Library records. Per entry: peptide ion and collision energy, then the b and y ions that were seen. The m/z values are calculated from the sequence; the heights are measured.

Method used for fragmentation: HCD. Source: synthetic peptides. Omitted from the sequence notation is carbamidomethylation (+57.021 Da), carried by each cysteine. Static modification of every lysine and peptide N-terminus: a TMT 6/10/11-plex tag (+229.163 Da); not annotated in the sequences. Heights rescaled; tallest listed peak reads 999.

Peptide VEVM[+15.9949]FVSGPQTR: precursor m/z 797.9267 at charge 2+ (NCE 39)
- 175.119,380 <y1+>
- 276.167,70 <y2+>
- 329.239,639 <b1+>
- 404.225,20 <y3+>
- 458.281,999 <b2+>
- 501.278,120 <y4+>
- 557.350,390 <b3+>
- 558.299,230 <y5+>
- 645.331,170 <y6+>
- 704.385,80 <b4+>
- 744.400,180 <y7+>
- 851.453,60 <b5+>
- 891.468,190 <y8+>

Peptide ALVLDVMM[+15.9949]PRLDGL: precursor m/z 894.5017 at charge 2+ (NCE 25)
- 301.207,200 <b1+>
- 414.291,400 <b2+>
- 513.360,400 <b3+>
- 626.444,200 <b4+>
- 741.471,599 <b5+>
- 800.444,999 <b12++>
- 1047.533,200 <y9+>

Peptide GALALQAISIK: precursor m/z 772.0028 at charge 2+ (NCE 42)
- 287.192,430 <b1+>
- 358.229,999 <b2+>
- 376.276,829 <y1+>
- 471.313,799 <b3+>
- 489.360,200 <y2+>
- 542.350,979 <b4+>
- 576.392,410 <y3+>
- 655.434,370 <b5+>
- 689.476,130 <y4+>
- 760.513,140 <y5+>
- 783.493,420 <b6+>
- 854.530,300 <b7+>
- 888.572,70 <y6+>
- 967.614,90 <b8+>
- 1001.656,50 <y7+>
- 1054.646,50 <b9+>
- 1072.693,30 <y8+>

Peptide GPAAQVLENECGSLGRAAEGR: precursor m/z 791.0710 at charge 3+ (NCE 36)
- 175.119,500 <y1+>
- 232.140,999 <y2+>
- 287.192,375 <b1+>
- 455.282,250 <b3+>
- 503.257,375 <y5+>
- 526.319,375 <b4+>
- 567.278,500 <y11++>
- 654.377,999 <b5+>
- 688.820,375 <y13++>
- 716.380,125 <y7+>
- 753.446,624 <b6+>
- 866.530,250 <b7+>
- 923.447,250 <y17++>
- 958.966,125 <y18++>
- 970.497,125 <b17++>
- 995.572,250 <b8+>
- 1043.011,375 <y20++>
- 1070.536,624 <b19++>
- 1099.047,375 <b20++>
- 1238.658,125 <b10+>

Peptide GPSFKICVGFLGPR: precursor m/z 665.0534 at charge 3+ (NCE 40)
- 175.119,749 <y1+>
- 272.172,178 <y2+>
- 287.192,428 <b1+>
- 329.193,250 <y3+>
- 442.277,178 <y4+>
- 471.276,178 <b3+>
- 488.305,464 <b5++>
- 544.847,321 <b6++>
- 589.346,143 <y5+>
- 618.345,178 <b4+>
- 624.862,500 <b7++>
- 646.367,428 <y6+>
- 674.397,285 <b8++>
- 702.907,999 <b9++>
- 745.436,285 <y7+>
- 761.942,71 <y11++>
- 776.442,535 <b10++>
- 805.458,107 <y12++>
- 832.984,107 <b11++>
- 853.984,321 <y13++>
- 861.494,143 <b12++>
- 905.466,464 <y8+>
- 910.021,214 <b13++>
- 1018.550,428 <y9+>
- 1522.877,71 <y11+>
- 1609.909,107 <y12+>

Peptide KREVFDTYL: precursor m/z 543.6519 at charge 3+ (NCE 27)
- 132.102,480 <y1+>
- 295.165,260 <y2+>
- 396.213,10 <y3+>
- 436.790,30 <b3++>
- 486.324,30 <b4++>
- 559.858,30 <b5++>
- 617.371,390 <b6++>
- 667.895,999 <b7++>
- 749.427,729 <b8++>